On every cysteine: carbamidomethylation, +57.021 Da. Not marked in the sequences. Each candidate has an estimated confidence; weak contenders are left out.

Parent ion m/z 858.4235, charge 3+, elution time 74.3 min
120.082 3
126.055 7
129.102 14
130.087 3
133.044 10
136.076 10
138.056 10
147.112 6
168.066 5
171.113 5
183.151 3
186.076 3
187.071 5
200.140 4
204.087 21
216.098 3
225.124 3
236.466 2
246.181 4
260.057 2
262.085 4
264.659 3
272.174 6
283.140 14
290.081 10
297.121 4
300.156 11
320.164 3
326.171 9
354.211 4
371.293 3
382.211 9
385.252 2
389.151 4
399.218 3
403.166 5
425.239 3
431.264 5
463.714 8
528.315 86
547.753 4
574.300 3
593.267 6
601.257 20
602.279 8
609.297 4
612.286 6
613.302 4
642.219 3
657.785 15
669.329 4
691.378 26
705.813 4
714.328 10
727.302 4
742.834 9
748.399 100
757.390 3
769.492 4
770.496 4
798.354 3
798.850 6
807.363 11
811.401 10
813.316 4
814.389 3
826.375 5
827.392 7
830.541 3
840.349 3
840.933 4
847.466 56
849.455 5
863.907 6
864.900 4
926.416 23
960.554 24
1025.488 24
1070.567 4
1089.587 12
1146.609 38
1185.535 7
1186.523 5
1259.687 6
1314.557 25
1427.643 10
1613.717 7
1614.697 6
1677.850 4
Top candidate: AKGDNDPLDVCEIGELVGYPGQVK (confidence 0.99)
Modified residues: only the fixed ones | Formula: C111H177N29O39S | Precursor mass error: +0.3 ppm | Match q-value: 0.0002 | Residues whose order the peaks leave open: A1-K2, G3-D6, P7-L8, G21-Q22
Ion assignments:
y1-H2O	129.102
y1-NH3	130.087
Imm-C(cam)	133.044
Imm-Y	136.076
y1	147.112
internal IG	171.113
internal GE	187.071
b2	200.140
y2	246.181
internal CE-CO	262.085
y5++	264.659
internal PGQ	283.140
internal CE	290.081
internal EIG	300.156
internal DPL	326.171
internal PGQV	382.211
internal VCE	389.151
internal CEI	403.166
internal PLDV	425.239
y4	431.264
b9++	463.714
y5	528.315
b11++	593.267
b6	601.257
b12++	657.785
y6	691.378
b13-NH3++	705.813
b13++	714.328
b14++	742.834
y7	748.399
b15-H2O++	798.354
b15-NH3++	798.850
b15++	807.363
b8	811.401
y8	847.466
b16++	863.907
b9	926.416
y9	960.554
b10	1025.488
y10	1089.587
y11	1146.609
b11	1185.535
y12	1259.687
b12	1314.557
b13	1427.643
b15	1613.717

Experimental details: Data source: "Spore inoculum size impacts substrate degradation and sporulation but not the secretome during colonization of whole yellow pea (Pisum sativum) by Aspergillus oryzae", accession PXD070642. Species in the dataset: Lathyrus oleraceus and Aspergillus oryzae RIB40. Experimental condition: material: aqueous extract of colonized pea; time: 7 days; medium: whole yellow pea (solid-state fermentation). The peptides come from proteins digested with trypsin. Data acquired on Orbitrap Exploris 480.